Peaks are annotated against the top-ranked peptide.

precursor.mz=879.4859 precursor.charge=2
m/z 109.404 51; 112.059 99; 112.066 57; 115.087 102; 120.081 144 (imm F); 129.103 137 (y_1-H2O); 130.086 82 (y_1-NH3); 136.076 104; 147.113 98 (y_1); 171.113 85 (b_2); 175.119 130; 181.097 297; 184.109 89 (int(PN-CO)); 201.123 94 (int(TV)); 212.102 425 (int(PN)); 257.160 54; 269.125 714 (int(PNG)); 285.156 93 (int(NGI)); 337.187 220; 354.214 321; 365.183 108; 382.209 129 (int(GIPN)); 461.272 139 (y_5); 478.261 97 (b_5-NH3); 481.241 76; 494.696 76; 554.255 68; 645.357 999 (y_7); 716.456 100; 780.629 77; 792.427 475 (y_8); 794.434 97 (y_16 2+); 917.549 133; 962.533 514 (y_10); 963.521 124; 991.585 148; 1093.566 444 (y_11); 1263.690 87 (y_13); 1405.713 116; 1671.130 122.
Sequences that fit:
1. IGIPNGIMGIFPSGGTVK, 90%
Modified residues: none; Calculated monoisotopic mass: 1756.9546 Da; Precursor error: +1.5 ppm; Neutral mass: 1756.957 Da; Residues whose order the peaks leave open: I1-G2, I3-N5, G6-I7, G9-I10, P12-S13, G14-V17

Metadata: Sample conditions: organism: Treponema pedis; material: cell pellet. The digestion used trypsin. Instrument for these spectra: Q Exactive.